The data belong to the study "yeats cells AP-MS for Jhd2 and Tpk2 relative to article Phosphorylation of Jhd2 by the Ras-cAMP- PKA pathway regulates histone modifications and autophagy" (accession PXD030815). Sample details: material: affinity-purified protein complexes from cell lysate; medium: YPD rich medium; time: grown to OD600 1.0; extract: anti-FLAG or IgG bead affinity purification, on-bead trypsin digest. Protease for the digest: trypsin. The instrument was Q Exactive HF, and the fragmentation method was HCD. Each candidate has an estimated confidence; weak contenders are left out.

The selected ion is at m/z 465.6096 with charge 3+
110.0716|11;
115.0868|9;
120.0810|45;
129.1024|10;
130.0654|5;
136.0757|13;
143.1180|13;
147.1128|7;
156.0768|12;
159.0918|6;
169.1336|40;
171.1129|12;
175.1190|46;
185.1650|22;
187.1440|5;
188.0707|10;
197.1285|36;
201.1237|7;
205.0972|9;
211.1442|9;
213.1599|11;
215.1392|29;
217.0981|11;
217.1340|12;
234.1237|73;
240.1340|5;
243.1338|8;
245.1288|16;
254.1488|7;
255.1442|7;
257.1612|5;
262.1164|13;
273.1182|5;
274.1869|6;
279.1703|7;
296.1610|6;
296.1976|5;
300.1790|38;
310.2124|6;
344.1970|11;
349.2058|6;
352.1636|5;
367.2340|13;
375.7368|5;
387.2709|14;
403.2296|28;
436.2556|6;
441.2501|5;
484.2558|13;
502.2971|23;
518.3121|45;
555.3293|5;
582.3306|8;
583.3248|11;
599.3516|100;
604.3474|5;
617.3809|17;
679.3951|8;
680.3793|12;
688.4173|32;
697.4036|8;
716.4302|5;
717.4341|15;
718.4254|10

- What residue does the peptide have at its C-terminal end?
  R = arginine.

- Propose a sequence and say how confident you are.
  QKPVPFVPVLDR [confident]

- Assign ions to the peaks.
  b2-H2O 2+ = 120.0810, y1 = 175.1190, b2-NH3 = 240.1340, b2 = 257.1612, y2-NH3 = 273.1182, internal VPV = 296.1976, y5 2+ = 300.1790, internal PVL = 310.2124, internal VPF = 344.1970, b6 2+ = 349.2058, y3 = 403.2296, b4-NH3 = 436.2556, internal PVPF = 441.2501, y4 = 502.2971, y5-NH3 = 582.3306, y5 = 599.3516, b6-H2O = 679.3951, b6-NH3 = 680.3793, b6 = 697.4036

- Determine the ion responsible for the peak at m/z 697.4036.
  At m/z 697.4036: b6, corresponding to the first 6 residues (QKPVPF), charge 1+.

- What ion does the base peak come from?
  The peak at m/z 599.3516 is assigned to y5, which represents the last 5 residues (PVLDR), charge 1+.

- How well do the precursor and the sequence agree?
  m/z calculated: 465.6100. Resulting error: -0.9 ppm.